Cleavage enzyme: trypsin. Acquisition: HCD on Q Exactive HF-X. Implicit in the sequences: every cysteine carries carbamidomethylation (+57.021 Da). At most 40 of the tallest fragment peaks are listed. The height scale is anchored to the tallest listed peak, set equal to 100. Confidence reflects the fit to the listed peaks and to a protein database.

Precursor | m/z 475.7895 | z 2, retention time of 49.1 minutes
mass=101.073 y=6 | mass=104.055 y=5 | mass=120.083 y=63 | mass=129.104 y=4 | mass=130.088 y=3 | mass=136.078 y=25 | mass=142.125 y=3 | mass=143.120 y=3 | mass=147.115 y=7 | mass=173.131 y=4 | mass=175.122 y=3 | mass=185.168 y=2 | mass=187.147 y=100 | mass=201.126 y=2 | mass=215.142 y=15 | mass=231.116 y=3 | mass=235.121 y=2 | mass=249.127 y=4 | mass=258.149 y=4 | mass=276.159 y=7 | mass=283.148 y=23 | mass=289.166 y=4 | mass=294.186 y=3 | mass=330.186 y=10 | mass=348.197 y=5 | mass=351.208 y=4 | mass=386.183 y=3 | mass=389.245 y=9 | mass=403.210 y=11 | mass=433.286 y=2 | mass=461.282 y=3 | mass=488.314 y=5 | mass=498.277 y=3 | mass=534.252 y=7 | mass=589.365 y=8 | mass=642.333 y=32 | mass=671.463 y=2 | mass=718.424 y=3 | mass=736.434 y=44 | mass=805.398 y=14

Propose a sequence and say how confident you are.
TIFTVIEK
Estimated confidence: almost certain

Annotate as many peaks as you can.
a2 (187.147); imm F (120.083); y6 (736.434); b2 (215.142); internal FTV-18 (330.186); y3 (389.245); y5 (589.365); y1 (147.115); y2 (276.159); internal FTV (348.197); y4 (488.314); y1-18 (129.104); internal TV-28 (173.131); y2-18 (258.149); internal FT (249.127); internal IFTV (461.282); y1-17 (130.088); y6-18 (718.424); internal FT-18 (231.116); internal TV (201.126)
Looks chimeric with: FYGSFGFK (2+, m/z 476.74): y2 (294.186); y3 (351.208); y4 (498.277); y6 (642.333); y7 (805.398)